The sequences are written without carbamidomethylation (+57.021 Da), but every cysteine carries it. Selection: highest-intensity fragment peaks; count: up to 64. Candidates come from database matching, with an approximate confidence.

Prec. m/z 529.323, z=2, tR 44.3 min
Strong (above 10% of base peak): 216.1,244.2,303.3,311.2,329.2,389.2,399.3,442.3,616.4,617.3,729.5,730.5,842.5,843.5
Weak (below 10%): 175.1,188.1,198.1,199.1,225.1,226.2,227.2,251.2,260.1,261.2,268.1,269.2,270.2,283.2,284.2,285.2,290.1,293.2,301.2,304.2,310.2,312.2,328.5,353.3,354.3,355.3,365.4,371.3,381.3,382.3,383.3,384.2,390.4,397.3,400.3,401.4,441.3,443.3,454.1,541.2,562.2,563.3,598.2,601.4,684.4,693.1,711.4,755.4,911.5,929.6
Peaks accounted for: 303.3 is y2; 616.4 is y5; 729.5 is y6; 842.5 is y7; 216.1 is b2; 329.2 is b3; 442.3 is b4; 541.2 is b5; 755.4 is b7; 911.5 is b8; 285.2 is y2-H2O; 711.4 is y6-H2O; 198.1 is b2-H2O; 199.1 is b2-NH3; 311.2 is b3-H2O; 188.1 is a2; 301.2 is a3; 443.3 is b4 iso1; 617.3 is y5 iso1; 730.5 is y6 iso1; 843.5 is y7 iso1
Putative peptide: NTIIVVDRK, very strong
PTMs: none
Formula: C46H84N14O14
Theoretical neutral mass: 1056.6291 Da
Backbone bonds with an ion: 6 of 8
Organism: Bdellovibrio bacteriovorus
Precursor neutral mass: 1056.631 Da
Order taken from the database: N1-T2, V6-D7

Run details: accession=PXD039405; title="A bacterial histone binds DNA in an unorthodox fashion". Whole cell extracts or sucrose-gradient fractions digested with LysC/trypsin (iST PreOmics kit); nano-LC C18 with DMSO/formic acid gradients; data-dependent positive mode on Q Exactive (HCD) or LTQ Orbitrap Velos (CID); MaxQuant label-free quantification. The sample: organism: Bdellovibrio bacteriovorus; material: cells; extract: sucrose gradient top fraction (soluble cytosolic proteins); method: LTQ Orbitrap Velos, CID, 120 min stepped gradient. The sample was digested using trypsin. For these spectra the fragmentation method was CID. Expect fragment mass errors of up to 0.5 m/z.